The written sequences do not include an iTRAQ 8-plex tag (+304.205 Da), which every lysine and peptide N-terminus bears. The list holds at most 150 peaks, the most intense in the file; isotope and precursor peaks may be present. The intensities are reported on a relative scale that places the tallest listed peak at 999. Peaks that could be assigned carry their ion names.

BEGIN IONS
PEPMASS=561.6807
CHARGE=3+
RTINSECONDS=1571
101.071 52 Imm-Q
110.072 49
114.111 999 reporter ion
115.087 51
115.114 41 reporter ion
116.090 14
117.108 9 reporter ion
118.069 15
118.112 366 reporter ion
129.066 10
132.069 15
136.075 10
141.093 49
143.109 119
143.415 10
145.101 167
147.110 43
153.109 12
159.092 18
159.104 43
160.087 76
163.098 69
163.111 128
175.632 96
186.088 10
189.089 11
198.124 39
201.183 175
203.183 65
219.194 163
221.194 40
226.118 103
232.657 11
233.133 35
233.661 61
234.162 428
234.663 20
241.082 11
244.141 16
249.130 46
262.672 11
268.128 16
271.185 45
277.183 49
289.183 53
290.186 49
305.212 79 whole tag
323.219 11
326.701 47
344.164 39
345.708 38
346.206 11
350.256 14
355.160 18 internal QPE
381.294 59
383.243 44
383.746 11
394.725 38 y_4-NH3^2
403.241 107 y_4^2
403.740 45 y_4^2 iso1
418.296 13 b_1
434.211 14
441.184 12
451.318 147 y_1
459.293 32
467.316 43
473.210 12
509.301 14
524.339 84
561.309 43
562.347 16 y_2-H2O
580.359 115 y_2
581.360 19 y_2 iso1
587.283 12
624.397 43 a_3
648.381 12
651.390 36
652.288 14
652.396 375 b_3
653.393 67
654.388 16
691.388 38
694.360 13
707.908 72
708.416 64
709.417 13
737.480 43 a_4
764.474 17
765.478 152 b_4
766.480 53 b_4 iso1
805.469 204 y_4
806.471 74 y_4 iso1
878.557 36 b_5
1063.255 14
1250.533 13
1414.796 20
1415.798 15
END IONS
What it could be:
#1 IFSLLQPEK, probability 65%
#2 IFSLLPQEK, probability 35%
Two adjacent residues could be the other way round.
Neutral mass: 1682.020 Da

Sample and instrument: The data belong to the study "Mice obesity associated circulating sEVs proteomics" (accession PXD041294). Recorded for this sample: organism: Mus musculus; strain: C57BL/6; material: circulating small extracellular vesicles from blood; extract: ultracentrifugation-purified small extracellular vesicles, tryptic peptides; diet: control diet and high fat diet samples mixed (iTRAQ). enzyme=trypsin. MS/MS acquired on Q Exactive.